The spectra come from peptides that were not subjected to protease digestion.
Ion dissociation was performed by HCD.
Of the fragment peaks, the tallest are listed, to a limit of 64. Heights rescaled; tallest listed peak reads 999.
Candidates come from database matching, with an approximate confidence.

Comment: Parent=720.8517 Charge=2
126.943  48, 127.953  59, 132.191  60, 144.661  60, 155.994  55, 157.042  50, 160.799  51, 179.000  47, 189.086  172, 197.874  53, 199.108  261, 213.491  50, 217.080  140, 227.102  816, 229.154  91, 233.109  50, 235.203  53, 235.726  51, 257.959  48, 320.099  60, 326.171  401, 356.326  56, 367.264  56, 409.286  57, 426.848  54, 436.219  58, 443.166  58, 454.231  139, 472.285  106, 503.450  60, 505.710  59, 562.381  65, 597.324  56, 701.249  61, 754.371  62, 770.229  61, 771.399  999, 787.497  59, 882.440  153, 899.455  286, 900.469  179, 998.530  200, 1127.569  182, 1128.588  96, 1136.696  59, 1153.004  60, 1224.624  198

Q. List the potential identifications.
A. {"SEPEVQPSDRSPL": "99%"}

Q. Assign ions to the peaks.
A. 189.086 a2 | 199.108 internal EP-CO | 217.080 b2 | 227.102 internal EP | 229.154 y2 | 326.171 internal PEV | 454.231 internal PEVQ | 472.285 y4 | 754.371 y7-NH3 | 771.399 y7 | 882.440 y8-NH3 | 899.455 y8 | 998.530 y9 | 1127.569 y10 | 1224.624 y11

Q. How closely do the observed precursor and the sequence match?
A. Expected m/z 720.8519; deviation -0.3 ppm.

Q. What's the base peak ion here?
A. m/z: 771.399 | Ion: y7 | Description: the last 7 residues (PSDRSPL), charge 1+